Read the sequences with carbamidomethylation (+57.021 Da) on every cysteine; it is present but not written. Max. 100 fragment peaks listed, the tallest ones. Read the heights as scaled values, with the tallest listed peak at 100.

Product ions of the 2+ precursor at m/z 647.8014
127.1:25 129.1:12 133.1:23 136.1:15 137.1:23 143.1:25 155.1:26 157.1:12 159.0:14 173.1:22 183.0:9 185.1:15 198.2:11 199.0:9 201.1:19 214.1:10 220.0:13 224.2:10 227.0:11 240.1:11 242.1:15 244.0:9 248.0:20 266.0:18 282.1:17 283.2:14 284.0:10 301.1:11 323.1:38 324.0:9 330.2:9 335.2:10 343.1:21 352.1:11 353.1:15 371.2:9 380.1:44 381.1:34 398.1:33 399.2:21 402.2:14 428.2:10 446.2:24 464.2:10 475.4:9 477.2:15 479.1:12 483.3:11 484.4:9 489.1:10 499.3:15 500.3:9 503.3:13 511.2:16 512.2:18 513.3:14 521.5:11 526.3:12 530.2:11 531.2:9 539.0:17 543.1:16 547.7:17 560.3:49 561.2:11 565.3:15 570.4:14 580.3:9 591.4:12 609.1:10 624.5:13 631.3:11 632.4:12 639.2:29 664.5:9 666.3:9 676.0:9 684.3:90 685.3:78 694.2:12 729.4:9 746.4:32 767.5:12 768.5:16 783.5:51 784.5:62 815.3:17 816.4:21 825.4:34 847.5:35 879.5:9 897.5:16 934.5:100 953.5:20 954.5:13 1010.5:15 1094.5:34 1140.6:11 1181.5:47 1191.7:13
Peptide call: LSCSTWNYQK(+8)
Match probability: 99%
Theoretical neutral mass: 1293.5903 Da; Error: -1.6 ppm; Intensity explained: 27%; Source protein: WD repeat-containing protein 36 (WDR36, Q8NI36); Location: 412-421; Residues whose order the peaks leave open: none
Assignments: 155.1 is y1 | 283.2 is y2 | 446.2 is y3 | 560.3 is y4 | 746.4 is y5 | 847.5 is y6 | 934.5 is y7 | 1094.5 is y8 | 1181.5 is y9 | 591.4 is y9²⁺ | 201.1 is b2 | 1140.6 is b9 | 137.1 is y1-H2O | 428.2 is y3-H2O | 729.4 is y5-NH3 | 343.1 is b3-H2O | 173.1 is a2 | 136.1 is Y immonium | 159.0 is W immonium | 561.2 is y4 iso1

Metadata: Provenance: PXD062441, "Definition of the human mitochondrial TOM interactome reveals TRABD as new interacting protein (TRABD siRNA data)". The sample derives from Homo sapiens. Recorded for this sample: strain: HEK293 Flp-In T-REx; material: whole cell lysate; medium: SILAC DMEM high glucose with 10% dialyzed FBS; time: 72 h after siRNA transfection; silac mix: TRABD siRNA versus non-targeting siRNA. The proteins had been digested by trypsin. Instrument: Orbitrap Ascend (fragmentation by HCD). Fragment masses are of low resolution, good to about 0.5 m/z.